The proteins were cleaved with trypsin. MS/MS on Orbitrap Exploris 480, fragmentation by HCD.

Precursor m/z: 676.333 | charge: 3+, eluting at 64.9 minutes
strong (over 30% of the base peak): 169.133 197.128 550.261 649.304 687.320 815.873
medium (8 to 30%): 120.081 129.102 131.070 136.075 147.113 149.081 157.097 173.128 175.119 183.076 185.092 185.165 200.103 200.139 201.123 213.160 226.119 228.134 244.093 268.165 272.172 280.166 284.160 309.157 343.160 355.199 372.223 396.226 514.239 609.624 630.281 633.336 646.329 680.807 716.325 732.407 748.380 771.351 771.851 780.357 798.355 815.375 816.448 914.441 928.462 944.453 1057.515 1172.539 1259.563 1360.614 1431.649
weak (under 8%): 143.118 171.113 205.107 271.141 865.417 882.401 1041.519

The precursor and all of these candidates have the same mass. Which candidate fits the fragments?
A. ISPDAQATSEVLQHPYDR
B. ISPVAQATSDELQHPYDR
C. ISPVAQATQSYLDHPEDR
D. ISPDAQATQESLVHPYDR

Option: B; peptide: ISPVAQATSDELQHPYDR.

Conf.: 0.99
Ions assigned: 136.075 -> immonium Y, 143.118 -> VA-CO internal, 157.097 -> SP-CO internal, 169.133 -> PV-CO internal, 171.113 -> VA internal, 173.128 -> a2, 175.119 -> y1, 185.092 -> SP internal, 197.128 -> PV internal, 200.103 -> AQ internal, 201.123 -> b2, 268.165 -> PVA internal, 271.141 -> AQA internal, 280.166 -> b3-H2O, 284.160 -> SPV internal, 355.199 -> SPVA internal, 396.226 -> PVAQ internal, 550.261 -> y4, 609.624 -> y16+++, 630.281 -> y10++, 680.807 -> y11++, 687.320 -> y5, 716.325 -> y12++, 771.351 -> y13-H2O++, 771.851 -> y13-NH3++, 780.357 -> y13++, 798.355 -> y6-NH3, 815.375 -> y6, 815.873 -> y14++, 865.417 -> y15++, 928.462 -> y7, 1057.515 -> y8, 1172.539 -> y9, 1259.563 -> y10, 1360.614 -> y11, 1431.649 -> y12